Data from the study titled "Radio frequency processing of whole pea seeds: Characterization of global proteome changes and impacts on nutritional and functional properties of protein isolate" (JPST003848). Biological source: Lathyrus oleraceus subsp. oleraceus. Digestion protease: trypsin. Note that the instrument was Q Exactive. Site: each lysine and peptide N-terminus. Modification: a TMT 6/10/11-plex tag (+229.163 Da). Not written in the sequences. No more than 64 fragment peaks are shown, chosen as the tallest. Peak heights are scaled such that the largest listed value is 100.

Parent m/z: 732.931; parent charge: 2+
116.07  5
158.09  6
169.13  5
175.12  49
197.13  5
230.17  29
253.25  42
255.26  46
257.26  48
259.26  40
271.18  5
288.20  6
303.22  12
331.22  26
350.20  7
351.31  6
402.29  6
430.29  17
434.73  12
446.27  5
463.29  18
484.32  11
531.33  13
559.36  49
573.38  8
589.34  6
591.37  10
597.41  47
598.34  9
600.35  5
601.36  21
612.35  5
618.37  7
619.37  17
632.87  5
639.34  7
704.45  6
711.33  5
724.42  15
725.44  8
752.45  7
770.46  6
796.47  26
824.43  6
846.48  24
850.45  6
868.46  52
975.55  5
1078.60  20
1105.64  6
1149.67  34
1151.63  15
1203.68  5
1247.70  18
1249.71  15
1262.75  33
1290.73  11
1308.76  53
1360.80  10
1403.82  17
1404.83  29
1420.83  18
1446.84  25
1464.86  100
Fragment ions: 175.12 y1; 288.20 y2; 484.32 y4; 597.41 y5; 331.22 b1; 430.29 b2; 531.33 b3; 618.37 b4; 868.46 b6; 1078.60 b8; 158.09 y1-NH3; 271.18 y2-NH3; 600.35 b4-H2O; 850.45 b6-H2O; 303.22 a1; 402.29 a2; 724.42 parent-NH3++; 1464.86 parent; 230.17 cleaved tag
Interpretation: TVTSLDLPVLR + a sodium ion in place of a proton (+21.982 Da) (site open)
Confidence: 0.90
Observed mass: 1463.847 Da